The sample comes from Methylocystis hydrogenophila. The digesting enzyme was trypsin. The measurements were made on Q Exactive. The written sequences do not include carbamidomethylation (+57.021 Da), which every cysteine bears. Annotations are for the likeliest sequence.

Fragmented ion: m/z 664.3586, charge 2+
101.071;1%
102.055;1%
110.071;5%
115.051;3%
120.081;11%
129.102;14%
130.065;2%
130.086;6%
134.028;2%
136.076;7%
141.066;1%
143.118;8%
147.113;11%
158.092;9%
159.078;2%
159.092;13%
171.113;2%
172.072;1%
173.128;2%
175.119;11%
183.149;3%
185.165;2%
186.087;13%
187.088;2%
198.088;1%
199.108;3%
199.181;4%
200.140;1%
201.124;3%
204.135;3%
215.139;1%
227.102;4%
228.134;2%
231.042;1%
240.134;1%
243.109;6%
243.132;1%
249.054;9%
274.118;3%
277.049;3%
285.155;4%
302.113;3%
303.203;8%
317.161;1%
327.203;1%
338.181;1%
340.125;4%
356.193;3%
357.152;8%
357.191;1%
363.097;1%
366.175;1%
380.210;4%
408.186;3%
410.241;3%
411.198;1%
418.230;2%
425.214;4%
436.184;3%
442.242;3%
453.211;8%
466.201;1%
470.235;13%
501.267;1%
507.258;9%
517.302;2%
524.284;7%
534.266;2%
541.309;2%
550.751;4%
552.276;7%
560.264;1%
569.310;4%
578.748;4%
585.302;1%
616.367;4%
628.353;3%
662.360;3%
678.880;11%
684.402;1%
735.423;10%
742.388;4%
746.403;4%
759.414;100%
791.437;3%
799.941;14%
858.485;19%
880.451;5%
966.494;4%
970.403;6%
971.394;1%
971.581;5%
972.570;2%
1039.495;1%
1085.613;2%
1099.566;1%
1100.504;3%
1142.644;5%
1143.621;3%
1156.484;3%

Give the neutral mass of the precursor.
The m/z less the proton mass (1.00728), all multiplied by 2, is 1326.703 Da.

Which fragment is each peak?
ion	m/z
y1	175.119
y6	662.360
y7	759.414
y7^2+	380.210
y8	858.485
y10	1085.613
y11	1142.644
b2	186.087
b3	243.109
b4	357.152
b5	470.235
b6	569.310
y7-NH3	742.388
b4-NH3	340.125
b5-NH3	453.211
b6-NH3	552.276
a2	158.092
a5	442.242
a6	541.309
int. AV-CO	143.118
int. AV	171.113
int. GN	172.072
int. NL-CO	200.140
int. NL	228.134
int. GNL	285.155
int. NLV	327.203
int. AGNL	356.193
int. PPYGAV	585.302
immonium Y	136.076

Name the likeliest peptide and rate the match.
#1 NAGNLVPPYGAVR (firm)

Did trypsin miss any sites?
Missed cleavages: none.

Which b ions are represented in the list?
b2, b3, b4, b5 and b6.

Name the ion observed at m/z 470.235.
That's b5 at m/z 470.235, in other words the first 5 residues (NAGNL), charge 1+.